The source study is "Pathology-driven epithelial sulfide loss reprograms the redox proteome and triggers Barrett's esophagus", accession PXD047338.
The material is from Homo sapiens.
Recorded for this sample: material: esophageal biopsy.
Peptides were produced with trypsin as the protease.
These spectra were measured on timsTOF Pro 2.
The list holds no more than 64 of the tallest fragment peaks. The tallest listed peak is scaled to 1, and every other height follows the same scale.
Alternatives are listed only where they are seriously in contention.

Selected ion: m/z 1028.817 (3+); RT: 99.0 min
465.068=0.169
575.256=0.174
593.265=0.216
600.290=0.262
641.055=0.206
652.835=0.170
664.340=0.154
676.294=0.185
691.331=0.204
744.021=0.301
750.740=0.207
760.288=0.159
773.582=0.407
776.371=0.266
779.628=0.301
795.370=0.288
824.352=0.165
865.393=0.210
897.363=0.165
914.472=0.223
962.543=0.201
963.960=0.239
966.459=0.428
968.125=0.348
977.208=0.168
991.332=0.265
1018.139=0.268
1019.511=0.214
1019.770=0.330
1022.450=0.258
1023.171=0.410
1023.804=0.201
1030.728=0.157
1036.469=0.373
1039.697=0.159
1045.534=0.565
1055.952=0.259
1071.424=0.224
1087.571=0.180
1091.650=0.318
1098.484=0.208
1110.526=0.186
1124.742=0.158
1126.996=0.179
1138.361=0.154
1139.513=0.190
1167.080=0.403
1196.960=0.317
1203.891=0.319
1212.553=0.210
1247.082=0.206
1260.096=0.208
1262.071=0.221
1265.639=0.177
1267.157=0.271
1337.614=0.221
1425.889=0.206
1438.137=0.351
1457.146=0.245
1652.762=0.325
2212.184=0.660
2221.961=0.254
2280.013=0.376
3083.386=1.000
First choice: not identified
Neutral mass: 3083.429 Da